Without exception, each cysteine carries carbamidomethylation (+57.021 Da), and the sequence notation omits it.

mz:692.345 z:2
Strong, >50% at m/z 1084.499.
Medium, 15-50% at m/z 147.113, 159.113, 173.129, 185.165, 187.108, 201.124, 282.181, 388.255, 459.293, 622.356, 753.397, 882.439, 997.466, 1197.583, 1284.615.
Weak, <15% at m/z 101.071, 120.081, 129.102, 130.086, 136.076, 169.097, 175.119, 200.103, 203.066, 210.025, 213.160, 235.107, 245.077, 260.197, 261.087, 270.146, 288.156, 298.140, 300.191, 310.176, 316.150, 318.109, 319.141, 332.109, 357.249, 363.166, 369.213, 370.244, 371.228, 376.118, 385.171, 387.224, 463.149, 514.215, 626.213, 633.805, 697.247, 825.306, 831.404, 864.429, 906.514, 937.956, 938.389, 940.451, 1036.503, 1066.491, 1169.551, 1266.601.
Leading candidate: VSLSDEMYAQLK
Est. probability: 99%
Modifications: none
Theoretical neutral mass: 1382.6752 Da
Share of listed intensity explained: 85%
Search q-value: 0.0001
From protein: Sulfite reductase [ferredoxin] (sir, P72854)
Location: 600-611
Observed mass: 1382.675 Da
Order not fixed by the main ion series: none
Annotated peaks: 147.113 y1; 260.197 y2; 388.255 y3; 459.293 y4; 622.356 y5; 753.397 y6; 882.439 y7; 997.466 y8; 1084.499 y9; 1197.583 y10; 1284.615 y11; 187.108 b2; 300.191 b3; 387.224 b4; 129.102 y1-H2O; 130.086 y1-NH3; 370.244 y3-H2O; 371.228 y3-NH3; 864.429 y7-H2O; 1066.491 y9-H2O; 1266.601 y11-H2O; 633.805 y11-H2O^2+; 169.097 b2-H2O; 282.181 b3-H2O; 369.213 b4-H2O; 159.113 a2; 173.129 SL-CO internal; 200.103 AQ internal; 201.124 SL internal; 203.066 SD internal; 235.107 YA internal; 245.077 DE internal; 270.146 SLS-H2O internal; 288.156 SLS internal; 298.140 LSD-H2O internal; 316.150 LSD internal; 332.109 SDE internal; 363.166 YAQ internal; 376.118 DEM internal; 463.149 SDEM internal; 101.071 imm. Q; 136.076 imm. Y

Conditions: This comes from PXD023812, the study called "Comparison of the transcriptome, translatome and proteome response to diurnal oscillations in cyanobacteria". The specimen is from Synechocystis sp. PCC 6803 substr. GT-I. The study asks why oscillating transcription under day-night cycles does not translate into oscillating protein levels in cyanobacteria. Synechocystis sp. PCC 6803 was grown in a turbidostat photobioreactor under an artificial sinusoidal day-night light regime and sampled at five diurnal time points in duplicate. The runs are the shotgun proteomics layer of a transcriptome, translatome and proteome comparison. The sample: strain: PCC 6803 substrain GT-I; material: cells; medium: BG-11; setting: turbidostat photobioreactor, artificial day-night light regime, 7% CO2. The enzyme used for digestion was trypsin. Fragmentation by HCD; spectra measured on Q Exactive HF.